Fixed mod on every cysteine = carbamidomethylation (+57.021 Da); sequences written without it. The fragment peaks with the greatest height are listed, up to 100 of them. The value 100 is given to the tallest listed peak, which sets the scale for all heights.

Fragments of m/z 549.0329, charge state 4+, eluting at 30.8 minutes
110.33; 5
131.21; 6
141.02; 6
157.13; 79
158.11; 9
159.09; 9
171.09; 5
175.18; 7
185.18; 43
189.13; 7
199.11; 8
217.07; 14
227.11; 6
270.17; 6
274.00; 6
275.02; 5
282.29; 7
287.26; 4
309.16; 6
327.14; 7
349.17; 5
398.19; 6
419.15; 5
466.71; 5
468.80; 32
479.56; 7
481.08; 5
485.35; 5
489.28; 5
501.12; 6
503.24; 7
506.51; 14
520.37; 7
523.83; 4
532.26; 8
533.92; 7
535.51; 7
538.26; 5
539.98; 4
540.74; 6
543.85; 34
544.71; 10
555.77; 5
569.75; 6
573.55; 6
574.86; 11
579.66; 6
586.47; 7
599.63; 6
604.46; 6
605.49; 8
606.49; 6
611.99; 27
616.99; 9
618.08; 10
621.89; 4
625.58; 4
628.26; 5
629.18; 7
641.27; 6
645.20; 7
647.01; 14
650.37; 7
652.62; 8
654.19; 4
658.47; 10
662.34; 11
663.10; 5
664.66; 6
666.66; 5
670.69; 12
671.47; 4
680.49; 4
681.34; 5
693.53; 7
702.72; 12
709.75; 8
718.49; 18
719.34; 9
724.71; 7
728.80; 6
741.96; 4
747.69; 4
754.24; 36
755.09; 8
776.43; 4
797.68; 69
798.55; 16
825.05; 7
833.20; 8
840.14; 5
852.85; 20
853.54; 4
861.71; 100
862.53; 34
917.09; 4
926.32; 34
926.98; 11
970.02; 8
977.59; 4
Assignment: ALASEGASALDRPISHHMTTK, 0.98
Modified residues: none
Chemical formula: C92H153N29O31S
Backbone bonds with an ion: 8 of 20
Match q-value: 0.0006
Neutral mass: 2192.102 Da
Order taken from the database: A1-L2, S8-A9, L10-M18, T19-K21
Interpreted peaks: [(861.71, "y16^2+"), (157.13, "a2"), (797.68, "y14^2+"), (185.18, "b2"), (754.24, "y6 or y13^2+"), (926.32, "y17^2+"), (718.49, "y12^2+"), (647.01, "y18^3+"), (670.69, "y19^3+"), (574.86, "y16^3+"), (833.20, "y15^2+"), (532.26, "y14^3+"), (349.17, "y3")]

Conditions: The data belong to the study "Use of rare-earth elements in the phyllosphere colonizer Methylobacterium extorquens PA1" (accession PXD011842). Sample from Methylorubrum extorquens PA1. The digestion used trypsin. Acquired on Orbitrap Fusion with HCD. Fragments were measured at unit resolution, so match them within 0.5 m/z.